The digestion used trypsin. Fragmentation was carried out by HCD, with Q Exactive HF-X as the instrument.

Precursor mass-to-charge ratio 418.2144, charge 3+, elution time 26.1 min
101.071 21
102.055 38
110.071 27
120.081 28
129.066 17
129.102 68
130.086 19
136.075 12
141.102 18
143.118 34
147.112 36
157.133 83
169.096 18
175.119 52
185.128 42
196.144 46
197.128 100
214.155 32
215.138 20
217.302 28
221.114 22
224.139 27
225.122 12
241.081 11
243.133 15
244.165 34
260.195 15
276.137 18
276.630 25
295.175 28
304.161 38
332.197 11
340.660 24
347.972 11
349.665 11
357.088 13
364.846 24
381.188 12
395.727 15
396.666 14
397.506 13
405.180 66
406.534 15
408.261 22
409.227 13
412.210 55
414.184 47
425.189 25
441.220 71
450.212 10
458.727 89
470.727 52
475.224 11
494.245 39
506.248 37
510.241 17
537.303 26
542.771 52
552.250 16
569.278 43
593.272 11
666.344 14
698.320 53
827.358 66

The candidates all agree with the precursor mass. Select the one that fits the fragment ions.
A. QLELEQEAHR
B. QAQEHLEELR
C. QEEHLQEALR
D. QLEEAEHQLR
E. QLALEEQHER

Option E. Matched b and y ions by option: 2 for A, 1 for B, 1 for C, 2 for D and 11 for E.

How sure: near certain
Matched peaks: a_1 at 101.071, imm E at 102.055, imm H at 110.071, int(LA-CO) at 157.133, y_1 at 175.119, int(LA) at 185.128, a_2 at 214.155, int(LE-CO) at 215.138, y_3²⁺ at 221.114, b_2-H2O at 224.139, b_2-NH3 at 225.122, int(LE) at 243.133, y_4-H2O²⁺ at 276.137, y_4-NH3²⁺ at 276.630, b_3-H2O at 295.175, y_2 at 304.161, y_5-H2O²⁺ at 340.660, y_5²⁺ at 349.665, y_6-H2O²⁺ at 405.180, b_4-H2O at 408.261, p-H2O³⁺ at 412.210, y_6²⁺ at 414.184, y_3 at 441.220, y_7²⁺ at 470.727, y_8²⁺ at 506.248, b_5-H2O at 537.303, y_4-NH3 at 552.250, y_4 at 569.278, b_6-H2O at 666.344, y_5 at 698.320, y_6 at 827.358